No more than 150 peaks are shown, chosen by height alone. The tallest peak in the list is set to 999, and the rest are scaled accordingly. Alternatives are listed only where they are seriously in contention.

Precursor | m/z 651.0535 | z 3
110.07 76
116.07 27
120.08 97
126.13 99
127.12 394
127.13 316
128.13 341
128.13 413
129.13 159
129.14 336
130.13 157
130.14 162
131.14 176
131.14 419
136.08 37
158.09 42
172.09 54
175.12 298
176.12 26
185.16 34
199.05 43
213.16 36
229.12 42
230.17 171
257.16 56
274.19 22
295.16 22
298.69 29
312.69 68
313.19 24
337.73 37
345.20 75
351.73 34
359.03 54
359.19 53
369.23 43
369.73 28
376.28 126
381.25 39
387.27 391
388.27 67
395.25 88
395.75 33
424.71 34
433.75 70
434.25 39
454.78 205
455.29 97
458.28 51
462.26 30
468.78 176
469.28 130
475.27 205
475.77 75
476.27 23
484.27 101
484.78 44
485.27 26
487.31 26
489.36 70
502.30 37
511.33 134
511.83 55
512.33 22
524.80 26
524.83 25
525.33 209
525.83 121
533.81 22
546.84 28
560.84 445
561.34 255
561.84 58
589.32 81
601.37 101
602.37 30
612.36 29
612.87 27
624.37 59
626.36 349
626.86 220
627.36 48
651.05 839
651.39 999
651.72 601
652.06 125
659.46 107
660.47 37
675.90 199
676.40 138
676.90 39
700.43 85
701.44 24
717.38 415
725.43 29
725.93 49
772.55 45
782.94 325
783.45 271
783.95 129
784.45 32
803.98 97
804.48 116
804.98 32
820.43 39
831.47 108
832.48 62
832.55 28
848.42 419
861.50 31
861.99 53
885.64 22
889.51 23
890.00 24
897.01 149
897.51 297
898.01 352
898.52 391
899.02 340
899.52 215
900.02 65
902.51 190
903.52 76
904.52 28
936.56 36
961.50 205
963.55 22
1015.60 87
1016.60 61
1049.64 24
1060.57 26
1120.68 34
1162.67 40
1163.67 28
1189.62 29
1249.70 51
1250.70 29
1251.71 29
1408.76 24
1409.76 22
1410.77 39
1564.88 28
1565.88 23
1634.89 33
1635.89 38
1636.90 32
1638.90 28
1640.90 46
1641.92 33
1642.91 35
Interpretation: [TMT6plex]-DK[TMT6plex]SFLAMVVDIVR
Conf.: secure, 99%
Chemical formula: C83[13C]8H153N19[15N]2O23S | Intensity explained: 66% | Bond coverage: 12 of 12 | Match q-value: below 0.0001 | From protein: Pyridoxal kinase (Pdxk, Q8K183) | Protein positions: 87-99 | Organism: Mus musculus | Neutral mass: 1950.139 Da
Annotated peaks:
651.39: parent+++ M+1
651.05: parent+++
651.72: parent+++ M+2
560.84: b6++
131.14: tag reporter
128.13: tag reporter
127.12: tag reporter
387.27: y3+
626.36: b7++
128.13: tag reporter
129.14: tag reporter
782.94: b10++
127.13: tag reporter
175.12: y1+
783.45: b10++ M+1
561.34: b6++ M+1
626.86: b7++ M+1
525.33: b5++
675.90: b8++
902.51: y8+
131.14: tag reporter
468.78: b4++
230.17: intact tag
130.14: tag reporter
129.13: tag reporter
130.13: tag reporter
676.40: b8++ M+1
469.28: b4++ M+1
783.95: b10++ M+2
652.06: parent+++ M+3
525.83: b5++ M+1
804.48: y12++ M+1
831.47: y7+
601.37: y5+
126.13: tag reporter
803.98: y12++
120.08: imm F
395.25: b3++
1015.60: y9+
700.43: y6+
903.52: y8+ M+1
345.20: b1+
388.27: y3+ M+1
832.48: y7+ M+1
1016.60: y9+ M+1
561.84: b6++ M+2
257.16: y2-NH3+
1249.70: y11+
725.93: b9++ M+1
627.36: b7++ M+2
229.12: DI internal
158.09: y1-NH3+
1162.67: y10+
676.90: b8++ M+2
502.30: y4+
213.16: IV internal
936.56: b4+
351.73: b2++
185.16: IV-CO internal
1120.68: b6+
395.75: b3++ M+1
804.98: y12++ M+2
784.45: b10++ M+3
602.37: y5+ M+1
1251.71: b7+
725.43: b9++
1250.70: y11+ M+1
904.52: y8+ M+2
1163.67: y10+ M+1
1564.88: b10+
176.12: y1+ M+1
701.44: y6+ M+1
1049.64: b5+
1565.88: b10+ M+1
274.19: y2+

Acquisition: Taxonomy: Mus musculus. The sample: strain: C57BL/6N; sex: male and female mixed in TMT set. Digestion of the proteins employed trypsin. For these measurements the instrument was Orbitrap Exploris 240 and fragmentation was done by HCD.